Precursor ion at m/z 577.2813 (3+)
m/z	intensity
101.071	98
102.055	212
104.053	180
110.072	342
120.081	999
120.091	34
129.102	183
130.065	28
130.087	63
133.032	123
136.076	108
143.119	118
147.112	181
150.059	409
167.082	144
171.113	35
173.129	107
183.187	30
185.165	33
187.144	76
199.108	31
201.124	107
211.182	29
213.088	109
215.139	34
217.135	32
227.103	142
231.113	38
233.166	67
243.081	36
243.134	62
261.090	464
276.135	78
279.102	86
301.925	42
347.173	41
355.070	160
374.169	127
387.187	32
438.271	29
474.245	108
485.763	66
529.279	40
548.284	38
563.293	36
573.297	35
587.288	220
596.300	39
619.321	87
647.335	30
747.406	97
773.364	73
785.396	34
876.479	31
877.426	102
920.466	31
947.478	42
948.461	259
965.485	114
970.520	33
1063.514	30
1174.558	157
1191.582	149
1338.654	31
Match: QFAPIHAEAPEFIEM (confidence 99%)
Calculated monoisotopic mass: 1728.8181 Da | Mass error: +2.3 ppm | Explained intensity: 63% | Backbone bonds with an ion: 7 of 14 | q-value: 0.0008 | From protein: ATP synthase F(1) complex catalytic subunit beta, mitochondrial (Atp5f1b, P56480) | Protein's organism: Mus musculus | Observed mass: 1728.822 Da | Termini: one end was not made by the enzyme
Peak labels: 101.071 a1, 102.055 imm. E, 104.053 imm. M, 110.072 imm. H, 120.081 imm. F, 150.059 y1, 199.108 PE-CO internal, 215.139 IE-CO internal, 227.103 PE internal, 243.134 IE internal, 261.090 y2-H2O, 276.135 b2, 279.102 y2, 347.173 b3, 474.245 b9-H2O²⁺, 548.284 PIHAE internal, 587.288 b11-H2O²⁺, 596.300 b11²⁺, 619.321 PIHAEA internal, 877.426 b8-NH3, 947.478 b9-H2O, 948.461 b9-NH3, 965.485 b9, 1174.558 b11-NH3, 1191.582 b11, 1338.654 b12

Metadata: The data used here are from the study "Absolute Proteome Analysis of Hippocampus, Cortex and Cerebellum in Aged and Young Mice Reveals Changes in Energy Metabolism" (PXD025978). Sample species: Mus musculus. Conditions of this sample: strain: C57BL/10J; extract: SDS lysate, MED FASP LysC and trypsin digest. The proteins were cleaved with trypsin. Setup: Q Exactive HF, HCD.